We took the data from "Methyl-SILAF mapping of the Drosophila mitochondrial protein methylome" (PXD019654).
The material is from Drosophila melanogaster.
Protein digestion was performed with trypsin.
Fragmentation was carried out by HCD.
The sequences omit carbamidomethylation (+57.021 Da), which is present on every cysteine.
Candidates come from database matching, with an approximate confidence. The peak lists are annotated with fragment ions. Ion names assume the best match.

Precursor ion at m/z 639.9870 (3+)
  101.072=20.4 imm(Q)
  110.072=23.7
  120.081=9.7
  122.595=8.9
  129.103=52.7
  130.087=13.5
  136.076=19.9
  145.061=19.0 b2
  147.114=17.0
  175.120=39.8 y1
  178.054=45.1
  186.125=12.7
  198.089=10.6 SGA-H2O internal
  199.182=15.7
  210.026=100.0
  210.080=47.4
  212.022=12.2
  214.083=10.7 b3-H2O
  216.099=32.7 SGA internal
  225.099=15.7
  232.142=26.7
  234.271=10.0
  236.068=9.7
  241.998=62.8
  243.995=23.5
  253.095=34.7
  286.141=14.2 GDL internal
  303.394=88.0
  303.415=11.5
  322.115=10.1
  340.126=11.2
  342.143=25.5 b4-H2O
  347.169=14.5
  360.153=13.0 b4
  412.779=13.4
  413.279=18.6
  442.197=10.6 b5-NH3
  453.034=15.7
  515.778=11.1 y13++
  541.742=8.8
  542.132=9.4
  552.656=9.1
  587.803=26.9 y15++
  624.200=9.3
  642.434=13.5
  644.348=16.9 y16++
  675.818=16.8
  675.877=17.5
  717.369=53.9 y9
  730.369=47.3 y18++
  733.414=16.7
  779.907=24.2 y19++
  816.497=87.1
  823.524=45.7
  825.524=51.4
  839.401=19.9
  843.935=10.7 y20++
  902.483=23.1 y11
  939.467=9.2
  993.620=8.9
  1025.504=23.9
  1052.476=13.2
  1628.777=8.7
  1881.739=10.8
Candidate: SGSQVGDLGSGAGKGGGGGGSIR
Confidence in the match: 0.90
Formula: C75H128N28O31 | Theoretical neutral mass: 1916.9300 Da | Error: +4.8 ppm | Bonds covered: 10 of 22 | Observed mass: 1916.939 Da